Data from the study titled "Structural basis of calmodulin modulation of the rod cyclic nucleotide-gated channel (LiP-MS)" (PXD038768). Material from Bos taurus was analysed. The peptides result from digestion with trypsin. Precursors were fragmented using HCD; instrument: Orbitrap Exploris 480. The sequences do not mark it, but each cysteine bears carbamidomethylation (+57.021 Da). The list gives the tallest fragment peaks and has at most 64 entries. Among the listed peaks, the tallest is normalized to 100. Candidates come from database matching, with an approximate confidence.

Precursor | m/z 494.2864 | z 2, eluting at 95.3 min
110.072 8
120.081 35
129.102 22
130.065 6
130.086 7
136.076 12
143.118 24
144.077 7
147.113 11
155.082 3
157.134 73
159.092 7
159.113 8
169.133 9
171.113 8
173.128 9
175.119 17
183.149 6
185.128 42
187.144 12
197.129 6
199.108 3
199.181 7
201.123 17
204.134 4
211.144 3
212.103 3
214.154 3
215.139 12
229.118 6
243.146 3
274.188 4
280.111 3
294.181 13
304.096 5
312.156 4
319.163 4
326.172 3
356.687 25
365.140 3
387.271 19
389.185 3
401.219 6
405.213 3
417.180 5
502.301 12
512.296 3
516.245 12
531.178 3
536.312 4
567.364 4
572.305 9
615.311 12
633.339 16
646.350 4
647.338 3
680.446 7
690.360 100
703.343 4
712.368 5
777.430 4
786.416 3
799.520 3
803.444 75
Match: ALLGMDLVR [99%]
Mods: none; Mass error: -0.0 ppm; Matched intensity: 55%; Cleavage: one end was not made by the enzyme; Order taken from the database: A1-L2
Fragment assignments:
| m/z | ion |
|---|---|
| 175.12 | y1 |
| 274.19 | y2 |
| 387.27 | y3 |
| 502.30 | y4 |
| 633.34 | y5 |
| 690.36 | y6 |
| 803.44 | y7 |
| 185.13 | b2 |
| 786.42 | y7-NH3 |
| 157.13 | a2 |
| 143.12 | int LG-CO |
| 171.11 | int LG |
| 201.12 | int DL-CO |
| 229.12 | int DL |
| 304.10 | int GMD |
| 417.18 | int LGMD |